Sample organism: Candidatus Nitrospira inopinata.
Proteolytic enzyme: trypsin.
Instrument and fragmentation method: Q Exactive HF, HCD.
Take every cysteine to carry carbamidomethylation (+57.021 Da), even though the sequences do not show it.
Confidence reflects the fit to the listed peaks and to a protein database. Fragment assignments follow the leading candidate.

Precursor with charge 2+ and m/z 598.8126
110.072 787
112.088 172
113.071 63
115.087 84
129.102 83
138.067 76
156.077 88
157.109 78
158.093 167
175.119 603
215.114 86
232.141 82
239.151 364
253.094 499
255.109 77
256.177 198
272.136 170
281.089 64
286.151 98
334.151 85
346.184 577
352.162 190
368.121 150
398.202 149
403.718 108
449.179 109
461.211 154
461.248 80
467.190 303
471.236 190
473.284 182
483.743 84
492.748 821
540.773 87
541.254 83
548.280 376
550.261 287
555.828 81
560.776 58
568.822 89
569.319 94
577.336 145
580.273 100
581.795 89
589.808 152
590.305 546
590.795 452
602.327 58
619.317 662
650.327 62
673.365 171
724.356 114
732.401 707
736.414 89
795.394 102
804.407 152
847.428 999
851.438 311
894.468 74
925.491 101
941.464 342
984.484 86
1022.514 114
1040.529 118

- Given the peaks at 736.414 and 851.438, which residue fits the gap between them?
  Observed 115.024, residue mass 115.027, matched to asparagine (N) with deamidation.

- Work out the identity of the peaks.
  175.12 -> y1, 346.18 -> y3, 461.21 -> y4, 925.49 -> y8, 272.14 -> b2, 736.41 -> b6, 851.44 -> b7, 1022.51 -> b9, 157.11 -> y1-H2O, 158.09 -> y1-NH3, 255.11 -> b2-NH3, 589.81 -> prec-H2O++, 590.31 -> prec-NH3++, 110.07 -> imm H, 112.09 -> imm R-NH3

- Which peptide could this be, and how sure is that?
  #1 RDHTIIN[Deamidated]GNR	secure, 99%

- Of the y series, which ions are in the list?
  y1, y3, y4 and y8.

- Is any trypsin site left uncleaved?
  1, after R1.

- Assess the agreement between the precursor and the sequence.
  m/z (calc) = 598.8102; error = +4.1 ppm.

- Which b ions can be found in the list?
  b2, b6, b7 and b9.